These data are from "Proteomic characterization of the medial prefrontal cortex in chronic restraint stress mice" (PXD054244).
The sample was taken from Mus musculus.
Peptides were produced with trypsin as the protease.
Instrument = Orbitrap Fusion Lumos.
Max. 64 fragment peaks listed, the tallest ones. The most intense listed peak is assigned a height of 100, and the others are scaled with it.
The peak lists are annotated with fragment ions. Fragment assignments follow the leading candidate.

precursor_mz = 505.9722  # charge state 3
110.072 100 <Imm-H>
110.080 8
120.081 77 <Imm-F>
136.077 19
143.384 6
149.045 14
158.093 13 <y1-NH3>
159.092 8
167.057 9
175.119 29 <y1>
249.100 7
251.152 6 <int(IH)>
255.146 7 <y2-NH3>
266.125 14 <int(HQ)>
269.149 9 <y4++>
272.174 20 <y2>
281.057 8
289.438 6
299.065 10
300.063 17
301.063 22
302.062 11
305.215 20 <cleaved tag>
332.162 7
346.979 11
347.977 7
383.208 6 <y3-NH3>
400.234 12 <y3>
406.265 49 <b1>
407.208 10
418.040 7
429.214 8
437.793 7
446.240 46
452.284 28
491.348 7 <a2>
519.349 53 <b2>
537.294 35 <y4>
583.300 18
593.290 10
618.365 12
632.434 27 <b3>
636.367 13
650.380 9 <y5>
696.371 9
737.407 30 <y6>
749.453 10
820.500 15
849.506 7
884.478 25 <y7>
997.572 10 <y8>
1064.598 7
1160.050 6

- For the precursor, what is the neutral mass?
  Computed: 1514.895 Da. Method: (m/z − 1.00728) × 3.

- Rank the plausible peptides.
  1. [+304.2071]-TIIFSIHQPR: 99%

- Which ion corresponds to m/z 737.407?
  m/z 737.407 corresponds to y6, i.e. the last 6 residues (SIHQPR), charge 1+.

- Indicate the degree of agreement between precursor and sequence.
  Since the calculated m/z is 505.9704, the error works out to +3.5 ppm.